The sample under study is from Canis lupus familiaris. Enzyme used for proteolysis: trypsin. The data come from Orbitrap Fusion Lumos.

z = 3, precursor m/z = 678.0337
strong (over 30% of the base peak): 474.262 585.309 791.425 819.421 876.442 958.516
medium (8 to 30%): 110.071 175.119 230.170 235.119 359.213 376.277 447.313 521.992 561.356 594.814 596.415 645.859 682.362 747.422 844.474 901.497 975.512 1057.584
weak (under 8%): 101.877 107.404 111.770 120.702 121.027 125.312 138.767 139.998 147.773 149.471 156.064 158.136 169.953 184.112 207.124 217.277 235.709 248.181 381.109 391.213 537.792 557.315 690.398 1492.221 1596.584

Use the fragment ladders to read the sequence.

The precursor at m/z 678.0337, charge 3+, has a neutral mass of 2031.079 Da.

y ladder as read from the C-terminus, with water plus a proton (19.018) as the base:
y1 376.277: +357.259 = K(+229.16)
y2 447.313: +71.036 = A
y3 561.356: +114.043 = N
y4 690.398: +129.042 = E
y5 747.422: +57.024 = G
y6 844.474: +97.052 = P
y7 901.497: +57.023 = G
y8 958.516: +57.019 = G
y9 1057.584: +99.068 = V
From the end of the y ladder to the whole peptide (MH+): 974.50 = a gap, left open

Series: b; read from: N-terminus; start: a proton (1.007):
b1 359.213: +358.206 = E with the terminal +229.16
b3 585.309: +226.096 = a gap that fits E + P (order open)
b4 682.362: +97.053 = P
b5 819.421: +137.059 = H
b6 876.442: +57.021 = G
b7 975.512: +99.070 = V

Reading, N- to C-terminus: [+229.1629]-E<226.096>PHGVVGGPGENAK[+229.1629] (unresolved stretches are given as masses).

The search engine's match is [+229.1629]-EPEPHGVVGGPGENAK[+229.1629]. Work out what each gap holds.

Gap 226.096 -> PE (226.095)
Calculated mass 2031.079 Da; observed 2031.079 Da.

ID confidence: 99%
Marked peaks:
110.07 H immonium
207.12 internal PH-CO
230.17 intact tag
235.12 internal PH
359.21 b1
376.28 y1
447.31 y2
537.79 b8++
557.32 a3
561.36 y3
585.31 b3
594.81 b10++
682.36 b4
690.40 y4
747.42 y5
791.43 a5
819.42 b5
844.47 y6
876.44 b6
901.50 y7
958.52 y8
975.51 b7
1057.58 y9